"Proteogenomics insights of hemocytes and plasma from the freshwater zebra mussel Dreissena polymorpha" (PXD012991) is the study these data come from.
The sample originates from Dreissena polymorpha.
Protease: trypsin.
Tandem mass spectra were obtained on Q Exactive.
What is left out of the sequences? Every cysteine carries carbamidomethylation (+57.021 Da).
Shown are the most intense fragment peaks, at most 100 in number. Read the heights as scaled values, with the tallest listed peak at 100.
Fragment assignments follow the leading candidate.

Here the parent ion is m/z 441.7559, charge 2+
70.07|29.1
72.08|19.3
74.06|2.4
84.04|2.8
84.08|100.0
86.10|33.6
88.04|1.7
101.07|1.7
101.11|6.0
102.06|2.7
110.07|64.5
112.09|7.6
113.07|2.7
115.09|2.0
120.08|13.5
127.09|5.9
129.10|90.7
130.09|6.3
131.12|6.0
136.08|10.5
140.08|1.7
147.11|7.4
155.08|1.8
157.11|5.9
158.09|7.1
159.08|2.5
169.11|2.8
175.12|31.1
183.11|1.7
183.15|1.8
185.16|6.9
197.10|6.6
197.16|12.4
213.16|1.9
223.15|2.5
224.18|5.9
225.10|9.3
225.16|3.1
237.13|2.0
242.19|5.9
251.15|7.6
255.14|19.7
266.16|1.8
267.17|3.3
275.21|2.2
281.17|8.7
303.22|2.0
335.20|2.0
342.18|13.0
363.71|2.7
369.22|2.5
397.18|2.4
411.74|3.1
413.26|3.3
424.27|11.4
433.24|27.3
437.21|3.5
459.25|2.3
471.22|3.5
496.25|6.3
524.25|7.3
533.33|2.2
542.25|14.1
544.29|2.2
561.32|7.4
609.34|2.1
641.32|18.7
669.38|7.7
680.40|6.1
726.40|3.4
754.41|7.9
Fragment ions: 255.14 [y2] | 342.18 [y3] | 471.22 [y4] | 542.25 [y5] | 641.32 [y6] | 754.41 [y7] | 242.19 [b2] | 237.13 [y2-H2O] | 524.25 [y5-H2O] | 224.18 [b2-H2O] | 225.16 [b2-NH3] | 101.11 [a1] | 433.24 [prec-NH3²⁺] | 72.08 [imm V] | 84.04 [imm E-H2O] | 84.08 [imm K-NH3] | 86.10 [imm L/I] | 102.06 [imm E] | 110.07 [imm H]
Likeliest peptide: KLVAESHV (99%)
Modified residues: none; Chemical formula: C39H67N11O12; Error: +0.2 ppm; Matched intensity: 48%; Bond coverage: 6 of 7; Protein's organism: Dreissena polymorpha; Neutral mass: 881.497 Da
Likely interfering peptide: RGPLHFR, 2+, precursor 441.76. Ions: 175.12 [y1] | 459.25 [y3] | 561.32 [b5] | 669.38 [y5] | 726.40 [y6]